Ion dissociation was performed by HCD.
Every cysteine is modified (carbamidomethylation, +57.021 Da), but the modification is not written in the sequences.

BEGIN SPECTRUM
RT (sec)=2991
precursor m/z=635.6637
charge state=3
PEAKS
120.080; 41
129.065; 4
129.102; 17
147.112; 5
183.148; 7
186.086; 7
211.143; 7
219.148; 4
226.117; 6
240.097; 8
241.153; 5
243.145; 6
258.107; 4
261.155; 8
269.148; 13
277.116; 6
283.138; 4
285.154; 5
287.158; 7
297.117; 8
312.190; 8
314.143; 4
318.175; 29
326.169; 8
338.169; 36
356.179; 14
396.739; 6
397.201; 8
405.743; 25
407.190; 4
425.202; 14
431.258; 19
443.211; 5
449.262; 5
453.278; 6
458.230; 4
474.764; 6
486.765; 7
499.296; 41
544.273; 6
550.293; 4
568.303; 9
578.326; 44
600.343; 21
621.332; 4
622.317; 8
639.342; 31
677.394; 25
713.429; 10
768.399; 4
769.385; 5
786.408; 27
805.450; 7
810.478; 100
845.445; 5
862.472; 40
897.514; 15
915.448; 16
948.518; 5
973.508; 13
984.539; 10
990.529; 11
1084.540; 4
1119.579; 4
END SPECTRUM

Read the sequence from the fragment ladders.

The neutral mass of the precursor (m/z 635.6637, 3+) is 1903.969 Da.

Beginning at water plus a proton (19.018), read the y ions from the C-terminus:
y1 147.112: +128.094 = K
y2 261.155: +114.043 = N
y3 318.175: +57.020 = G
y4 431.258: +113.083 = L/I
y5 578.326: +147.068 = F
y6 677.394: +99.068 = V
y7 805.450: +128.056 = Q
y8 862.472: +57.022 = G
y9 990.529: +128.057 = Q
y10 1119.579: +129.050 = E
MH+ - last y ion: 785.40 = an unresolved gap

b ladder from the N-terminus, baseline proton = 1.007:
b2 243.145: +242.138 = perhaps E + L/I, or K + N (order unknown)
b4 453.278: +210.133 = perhaps L/I + P (order unknown)
b5 568.303: +115.025 = D
b6 639.342: +71.039 = A
b7 786.408: +147.066 = F
b8 915.448: +129.040 = E

Combined: {242.138}{210.133}DAFEQGQVFLGNK. These steps give only the mass of each gap. Any L could be I.

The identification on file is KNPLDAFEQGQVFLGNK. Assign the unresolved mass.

Gap 242.138 -> KN (242.138)
Gap 210.133 -> PL (210.137)
Total: 1903.979 Da calculated, 1903.969 Da from the precursor.

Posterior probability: 99%
Marked peaks:
* 147.112 = y1
* 261.155 = y2
* 318.175 = y3
* 431.258 = y4
* 578.326 = y5
* 677.394 = y6
* 805.450 = y7
* 862.472 = y8
* 990.529 = y9
* 1119.579 = y10
* 243.145 = b2
* 453.278 = b4
* 568.303 = b5
* 639.342 = b6
* 786.408 = b7
* 915.448 = b8
* 458.230 = b8²⁺
* 129.102 = y1-H2O
* 845.445 = y8-NH3
* 973.508 = y9-NH3
* 226.117 = b2-NH3
* 550.293 = b5-H2O
* 621.332 = b6-H2O
* 622.317 = b6-NH3
* 768.399 = b7-H2O
* 769.385 = b7-NH3
* 183.148 = internal PL-CO
* 186.086 = internal QG
* 211.143 = internal PL
* 240.097 = internal EQ-H2O
* 258.107 = internal EQ
* 277.116 = internal FE
* 285.154 = internal GQV
* 314.143 = internal QGQ
* 326.169 = internal PLD
* 544.273 = internal PLDAF
* 120.080 = imm(F)